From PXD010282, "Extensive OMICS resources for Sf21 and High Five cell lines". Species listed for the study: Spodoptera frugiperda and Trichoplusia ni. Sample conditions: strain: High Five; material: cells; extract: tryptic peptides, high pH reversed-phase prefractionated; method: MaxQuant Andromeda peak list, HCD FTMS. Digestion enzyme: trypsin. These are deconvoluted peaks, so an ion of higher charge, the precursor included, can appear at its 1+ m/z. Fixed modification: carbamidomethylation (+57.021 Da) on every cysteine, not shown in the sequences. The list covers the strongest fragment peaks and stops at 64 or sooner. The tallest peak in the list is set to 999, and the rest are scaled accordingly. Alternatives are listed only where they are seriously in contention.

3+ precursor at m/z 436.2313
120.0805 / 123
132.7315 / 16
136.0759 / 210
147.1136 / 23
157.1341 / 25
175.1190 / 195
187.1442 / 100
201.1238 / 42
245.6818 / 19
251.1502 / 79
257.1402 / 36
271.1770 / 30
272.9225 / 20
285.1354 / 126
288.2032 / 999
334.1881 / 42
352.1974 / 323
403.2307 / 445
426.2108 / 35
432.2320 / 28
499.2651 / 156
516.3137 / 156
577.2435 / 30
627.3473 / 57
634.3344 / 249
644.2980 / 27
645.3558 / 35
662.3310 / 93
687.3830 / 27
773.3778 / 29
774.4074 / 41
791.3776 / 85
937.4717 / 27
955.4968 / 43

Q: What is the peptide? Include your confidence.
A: TIHFYELDIR 0.99

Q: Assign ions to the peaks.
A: [(288.20, "y2"), (403.23, "y3"), (352.20, "b3"), (634.33, "a5"), (136.08, "imm(Y)"), (175.12, "y1"), (516.31, "y4"), (499.27, "b4"), (285.14, "int HF"), (120.08, "imm(F)"), (187.14, "a2"), (662.33, "b5"), (791.38, "b6"), (251.15, "int IH"), (627.35, "y5-H2O"), (955.50, "y7"), (334.19, "b3-H2O"), (257.14, "int HF-CO"), (645.36, "y5"), (271.18, "y2-NH3"), (577.24, "int HFYE"), (937.47, "y7-H2O")]

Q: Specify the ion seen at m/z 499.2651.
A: The peak at m/z 499.2651 is assigned to b4, which represents the first 4 residues (TIHF), charge 1+.